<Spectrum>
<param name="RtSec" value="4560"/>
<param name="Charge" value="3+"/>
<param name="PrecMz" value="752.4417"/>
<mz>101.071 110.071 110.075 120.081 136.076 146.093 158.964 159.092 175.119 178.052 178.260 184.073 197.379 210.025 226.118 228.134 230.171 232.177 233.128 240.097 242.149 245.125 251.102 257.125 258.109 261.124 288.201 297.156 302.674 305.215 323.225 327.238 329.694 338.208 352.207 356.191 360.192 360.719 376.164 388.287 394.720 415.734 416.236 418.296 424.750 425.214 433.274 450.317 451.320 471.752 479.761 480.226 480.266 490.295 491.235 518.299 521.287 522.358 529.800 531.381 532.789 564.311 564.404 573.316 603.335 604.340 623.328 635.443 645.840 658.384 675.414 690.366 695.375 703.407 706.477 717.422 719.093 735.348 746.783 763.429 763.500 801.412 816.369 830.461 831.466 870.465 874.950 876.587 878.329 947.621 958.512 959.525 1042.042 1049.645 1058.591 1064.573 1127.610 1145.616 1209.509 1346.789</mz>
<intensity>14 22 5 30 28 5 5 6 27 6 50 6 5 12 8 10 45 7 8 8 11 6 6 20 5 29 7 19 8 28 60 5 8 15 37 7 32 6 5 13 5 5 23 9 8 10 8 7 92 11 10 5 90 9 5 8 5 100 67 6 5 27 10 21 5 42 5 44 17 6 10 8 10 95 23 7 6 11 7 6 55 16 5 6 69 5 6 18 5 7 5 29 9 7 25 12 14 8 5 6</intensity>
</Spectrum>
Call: (tmtpro)-GQNVQQVSYAIGALAK(tmtpro) (prob. 0.99)
Modifications: a TMTpro tag on the N-terminus and a TMTpro tag on K16
Molecular formula: C88[13C]14H169N23[15N]4O29
Bond coverage: 14 of 15
Source protein: Myosin-7 (Myh7, Q91Z83)
Residues whose order the peaks leave open: G1-Q2
Labelled peaks: immonium Q 101.07, immonium Y 136.08, int AIG 242.15, whole tag 305.22, int VQQ 356.19, y1 451.32, b2 490.30, y2 522.36, b3 604.34, y3 635.44, a4 675.41, b4 703.41, y4 706.48, y5 763.50, b5 831.47, y6 876.59, y7 947.62, b6 959.53, b7 1058.59, b8-H2O 1127.61, b8 1145.62

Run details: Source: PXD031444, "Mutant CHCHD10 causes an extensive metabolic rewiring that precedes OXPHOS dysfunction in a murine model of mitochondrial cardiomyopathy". The biological material was derived from Mus musculus. Conditions of this sample: material: heart. The digesting enzyme was trypsin. Precursors were fragmented using HCD; instrument: Orbitrap Fusion Lumos.